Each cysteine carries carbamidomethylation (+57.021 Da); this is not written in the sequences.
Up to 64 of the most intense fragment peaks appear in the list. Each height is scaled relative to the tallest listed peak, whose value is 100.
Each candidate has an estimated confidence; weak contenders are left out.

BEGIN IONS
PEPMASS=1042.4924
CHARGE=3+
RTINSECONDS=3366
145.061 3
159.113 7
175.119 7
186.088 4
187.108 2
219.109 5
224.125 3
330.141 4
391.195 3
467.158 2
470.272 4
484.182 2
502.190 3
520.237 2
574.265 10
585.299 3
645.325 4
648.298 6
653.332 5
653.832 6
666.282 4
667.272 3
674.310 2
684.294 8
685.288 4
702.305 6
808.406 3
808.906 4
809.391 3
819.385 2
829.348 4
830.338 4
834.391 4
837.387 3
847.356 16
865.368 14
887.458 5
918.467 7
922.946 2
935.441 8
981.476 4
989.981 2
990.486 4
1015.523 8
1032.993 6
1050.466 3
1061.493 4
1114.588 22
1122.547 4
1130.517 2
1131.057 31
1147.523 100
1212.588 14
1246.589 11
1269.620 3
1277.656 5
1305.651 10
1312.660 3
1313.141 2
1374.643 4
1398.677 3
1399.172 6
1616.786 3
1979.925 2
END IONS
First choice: GSGQGDSLYPVGYLDKQVPDTSVQ(deam)ETDRI
Confidence: toss-up, 60%
Runners-up: GSGQGDSLYPVGYLDKQ(deam)VPDTSVQETDRI, long shot, 25%
Too few site-determining ions to place the modification firmly.
From protein: ER membrane protein complex subunit 4 (EMC4, Q5J8M3)
Position in protein: 35-63
Taxon: Homo sapiens
Fragment matches (first sequence): y10-NH3 (1147.523), y20²⁺ (1131.057), b9-H2O (847.356), y21²⁺ (1212.588), b9 (865.368), y10-NH3²⁺ (574.265), b8-H2O (684.294), SV-CO internal (159.113), b8 (702.305), y25²⁺+i (1399.172), y18²⁺ (1032.993), b19²⁺ (981.476), GQ internal (186.088), y14²⁺ (808.906), b4 (330.141), b11 (1061.493), PVGYLD internal (645.325), y20-NH3²⁺ (1122.547), b8-NH3 (685.288), b6 (502.190), b2 (145.061), y25²⁺ (1398.677), y14 (1616.786), y23²⁺ (1312.660), b6-H2O (484.182), SV internal (187.108), b16²⁺ (819.385), a8 (674.310)

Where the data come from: Sample source (organism): Homo sapiens. Experimental condition: strain: Jurkat; extract: K-GG peptide immunoprecipitation; method: SILAC triple labelling (light/medium/heavy), basic reversed-phase fractionation; fraction: basic reversed-phase fraction 2. Fragmentation was done with HCD.